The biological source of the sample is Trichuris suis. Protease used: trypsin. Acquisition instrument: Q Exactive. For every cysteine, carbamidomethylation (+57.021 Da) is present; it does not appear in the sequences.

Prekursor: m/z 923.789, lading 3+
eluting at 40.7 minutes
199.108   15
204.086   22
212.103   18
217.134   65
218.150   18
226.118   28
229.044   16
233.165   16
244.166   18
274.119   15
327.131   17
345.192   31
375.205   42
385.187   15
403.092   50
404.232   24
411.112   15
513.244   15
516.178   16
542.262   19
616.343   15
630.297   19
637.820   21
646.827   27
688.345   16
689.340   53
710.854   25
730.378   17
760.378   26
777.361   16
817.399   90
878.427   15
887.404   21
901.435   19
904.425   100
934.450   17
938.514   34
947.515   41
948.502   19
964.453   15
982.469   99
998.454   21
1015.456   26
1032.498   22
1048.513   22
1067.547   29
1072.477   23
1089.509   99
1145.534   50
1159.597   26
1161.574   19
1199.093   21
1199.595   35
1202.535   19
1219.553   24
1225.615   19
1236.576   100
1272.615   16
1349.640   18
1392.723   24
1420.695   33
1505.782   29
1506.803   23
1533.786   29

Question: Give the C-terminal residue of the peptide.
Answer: K, lysine.

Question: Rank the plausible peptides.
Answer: AGPFGTLFRPDNFIFGQSGAGNNWAK
Match confidence: 99%

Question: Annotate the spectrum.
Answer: y9 (904.425) | y12 (1236.576) | y11 (1089.509) | y8 (817.399) | y6 (689.340) | int NFI (375.205) | b9 (947.515) | y22(2+) M+1 (1199.595) | b13 (1420.695) | b14 (1533.786) | b3 (226.118) | y7 (760.378) | y10-NH3 (1015.456) | b11 (1159.597) | b13(2+) (710.854) | y12-NH3 (1219.553) | y3 (404.232) | y11-NH3 (1072.477) | y10 (1032.498) | y22(2+) (1199.093) | y9-NH3 (887.404) | y21-H2O(2+) (1161.574) | y13 (1349.640) | y2 (218.150) | int PDN (327.131) | y23(2+) (1272.615) | b6-H2O (513.244)

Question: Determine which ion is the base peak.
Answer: You are looking at y9 at m/z 904.425, which corresponds to the last 9 residues (SGAGNNWAK), charge 1+.

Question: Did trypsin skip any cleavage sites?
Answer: Missed sites: 0.